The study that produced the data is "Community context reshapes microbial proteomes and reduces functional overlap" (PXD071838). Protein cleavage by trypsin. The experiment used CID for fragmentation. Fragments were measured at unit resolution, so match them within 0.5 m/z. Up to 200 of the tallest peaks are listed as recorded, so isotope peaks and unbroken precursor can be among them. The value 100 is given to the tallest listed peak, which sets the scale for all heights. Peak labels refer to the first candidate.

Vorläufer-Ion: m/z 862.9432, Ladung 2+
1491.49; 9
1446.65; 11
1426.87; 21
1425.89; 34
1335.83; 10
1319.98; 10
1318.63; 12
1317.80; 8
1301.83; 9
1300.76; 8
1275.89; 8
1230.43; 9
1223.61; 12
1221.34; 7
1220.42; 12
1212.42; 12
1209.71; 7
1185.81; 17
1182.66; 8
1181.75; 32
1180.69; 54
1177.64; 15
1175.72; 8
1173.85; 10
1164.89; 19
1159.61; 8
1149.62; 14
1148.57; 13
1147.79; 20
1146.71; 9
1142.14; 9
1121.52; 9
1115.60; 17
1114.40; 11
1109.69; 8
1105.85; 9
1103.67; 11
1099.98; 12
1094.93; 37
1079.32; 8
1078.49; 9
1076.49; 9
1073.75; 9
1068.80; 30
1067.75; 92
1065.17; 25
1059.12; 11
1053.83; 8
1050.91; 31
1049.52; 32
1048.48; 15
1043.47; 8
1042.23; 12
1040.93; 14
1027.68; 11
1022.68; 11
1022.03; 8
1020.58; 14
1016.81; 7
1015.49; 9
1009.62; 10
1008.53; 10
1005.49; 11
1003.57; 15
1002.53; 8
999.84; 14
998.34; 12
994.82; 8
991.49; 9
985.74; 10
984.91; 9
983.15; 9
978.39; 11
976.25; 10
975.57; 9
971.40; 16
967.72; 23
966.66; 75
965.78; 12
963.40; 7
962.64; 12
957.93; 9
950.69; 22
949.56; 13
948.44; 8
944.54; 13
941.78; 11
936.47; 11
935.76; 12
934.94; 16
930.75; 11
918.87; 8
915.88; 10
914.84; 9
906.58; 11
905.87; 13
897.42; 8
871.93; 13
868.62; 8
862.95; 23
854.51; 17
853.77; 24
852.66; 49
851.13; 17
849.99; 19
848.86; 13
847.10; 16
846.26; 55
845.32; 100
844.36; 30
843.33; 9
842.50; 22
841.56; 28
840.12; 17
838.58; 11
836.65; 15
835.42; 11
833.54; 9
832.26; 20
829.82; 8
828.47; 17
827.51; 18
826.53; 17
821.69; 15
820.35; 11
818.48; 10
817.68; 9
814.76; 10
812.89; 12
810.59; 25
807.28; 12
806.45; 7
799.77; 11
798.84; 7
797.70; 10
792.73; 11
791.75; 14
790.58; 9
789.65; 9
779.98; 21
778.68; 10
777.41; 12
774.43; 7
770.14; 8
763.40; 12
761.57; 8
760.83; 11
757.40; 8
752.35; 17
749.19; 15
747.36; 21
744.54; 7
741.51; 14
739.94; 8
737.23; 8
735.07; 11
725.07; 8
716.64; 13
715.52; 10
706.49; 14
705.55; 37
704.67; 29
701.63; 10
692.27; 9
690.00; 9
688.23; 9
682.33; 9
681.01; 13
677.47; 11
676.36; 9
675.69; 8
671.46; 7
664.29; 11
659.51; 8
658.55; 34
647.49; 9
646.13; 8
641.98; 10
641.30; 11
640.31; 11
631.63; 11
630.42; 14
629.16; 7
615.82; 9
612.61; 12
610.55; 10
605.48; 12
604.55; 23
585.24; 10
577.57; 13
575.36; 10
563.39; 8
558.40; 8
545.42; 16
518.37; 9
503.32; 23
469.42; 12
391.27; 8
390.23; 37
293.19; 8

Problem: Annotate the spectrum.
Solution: 390.23 y(3) +QSR | 503.32 y(4) +I | 604.55 y(5) +T | 705.55 y(6) +T | 852.66 y(7) +F | 966.66 y(8) +N | 1067.75 y(9) +T | 1180.69 y(10) +L | 1425.89 y(13) +GGM | 545.42 b(5) | 658.55 b(6) +L | 1020.58 b(9) +TNF | 1335.83 b(12) +TTI | 741.51 b(7)-H2O | 1002.53 b(9)-H2O | 1103.67 b(10)-H2O | 1317.80 b(12)-H2O | 391.27 y(3) 13C | 659.51 b(6) 13C | 706.49 y(6) 13C | 853.77 y(7) 13C | 967.72 y(8) 13C | 1068.80 y(9) 13C | 1181.75 y(10) 13C | 1426.87 y(13) 13C

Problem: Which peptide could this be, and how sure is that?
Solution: WLGGMLTNFTTIQSR
Conf.: secure, 99%

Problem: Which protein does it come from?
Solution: Small ribosomal subunit protein uS2 (rpsB, A0A1M5YT62, Butyrivibrio fibrisolvens), residues 96 to 110.

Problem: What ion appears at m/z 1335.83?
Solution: At m/z 1335.83: b(12), corresponding to the first 12 residues (WLGGMLTNFTTI), charge 1+.

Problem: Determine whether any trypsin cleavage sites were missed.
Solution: No missed cleavages.